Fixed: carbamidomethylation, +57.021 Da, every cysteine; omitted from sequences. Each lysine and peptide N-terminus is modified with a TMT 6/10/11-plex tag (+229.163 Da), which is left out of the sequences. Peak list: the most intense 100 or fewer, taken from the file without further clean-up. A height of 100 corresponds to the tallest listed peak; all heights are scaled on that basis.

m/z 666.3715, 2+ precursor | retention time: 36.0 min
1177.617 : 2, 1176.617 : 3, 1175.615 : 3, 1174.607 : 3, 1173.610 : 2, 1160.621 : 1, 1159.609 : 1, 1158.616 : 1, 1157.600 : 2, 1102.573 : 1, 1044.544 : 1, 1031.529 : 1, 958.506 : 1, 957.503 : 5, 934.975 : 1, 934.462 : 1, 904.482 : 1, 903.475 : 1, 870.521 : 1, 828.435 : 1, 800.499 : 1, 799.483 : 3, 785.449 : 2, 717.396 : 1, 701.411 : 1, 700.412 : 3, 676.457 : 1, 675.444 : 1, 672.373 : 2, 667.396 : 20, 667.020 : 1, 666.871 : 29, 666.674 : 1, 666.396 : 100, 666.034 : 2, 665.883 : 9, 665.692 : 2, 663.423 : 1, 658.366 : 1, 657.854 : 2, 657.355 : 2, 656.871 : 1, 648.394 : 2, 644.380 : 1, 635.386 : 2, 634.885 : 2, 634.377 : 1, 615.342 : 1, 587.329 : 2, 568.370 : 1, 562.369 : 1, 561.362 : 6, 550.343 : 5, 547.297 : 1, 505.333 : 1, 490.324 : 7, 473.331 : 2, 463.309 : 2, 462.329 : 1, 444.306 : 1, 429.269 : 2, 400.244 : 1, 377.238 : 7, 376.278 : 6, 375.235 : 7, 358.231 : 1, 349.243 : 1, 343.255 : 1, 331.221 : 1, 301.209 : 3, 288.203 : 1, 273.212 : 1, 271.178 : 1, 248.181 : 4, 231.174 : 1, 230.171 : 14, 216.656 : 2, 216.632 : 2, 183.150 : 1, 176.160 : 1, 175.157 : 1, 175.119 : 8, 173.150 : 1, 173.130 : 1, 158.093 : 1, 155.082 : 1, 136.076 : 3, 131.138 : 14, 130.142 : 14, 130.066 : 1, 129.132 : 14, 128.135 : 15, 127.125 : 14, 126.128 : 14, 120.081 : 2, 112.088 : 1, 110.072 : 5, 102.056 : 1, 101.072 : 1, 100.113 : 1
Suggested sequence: AQWGIGDSIR - 0.99
PTMs: only the fixed ones
Chemical formula: C56[13C]4H95N16[15N]O17
Intensity explained: 35%
Bonds covered: 8 of 9
From protein: SEC14 domain and spectrin repeat-containing protein 1 (Sestd1, B5DFL9)
Protein's organism: Rattus norvegicus
Labelled peaks:
128.14 tag reporter
230.17 intact tag
130.14 tag reporter
127.13 tag reporter
126.13 tag reporter
131.14 tag reporter
129.13 tag reporter
175.12 y1
375.24 y3
957.50 b7
301.21 b1
429.27 b2
657.85 precursor-NH3++
785.45 b5
657.36 precursor-H2O++
672.37 b4
1157.60 b9
958.51 b7 iso1
158.09 y1-NH3
273.21 a1
615.34 b3
101.07 imm Q
1044.54 b8
903.48 y8
1031.53 y9
717.40 y7
112.09 imm R-NH3
231.17 intact tag iso1
904.48 y8 iso1
271.18 y2-NH3
288.20 y2

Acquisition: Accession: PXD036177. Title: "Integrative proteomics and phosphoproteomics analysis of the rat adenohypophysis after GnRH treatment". The sample was prepared from Rattus norvegicus. Sample details: material: adenohypophysis; multiplexed conditions: negative control and GnRH (gonadorelin) treated. Protein cleavage by trypsin. Data were collected with HCD fragmentation on Q Exactive HF.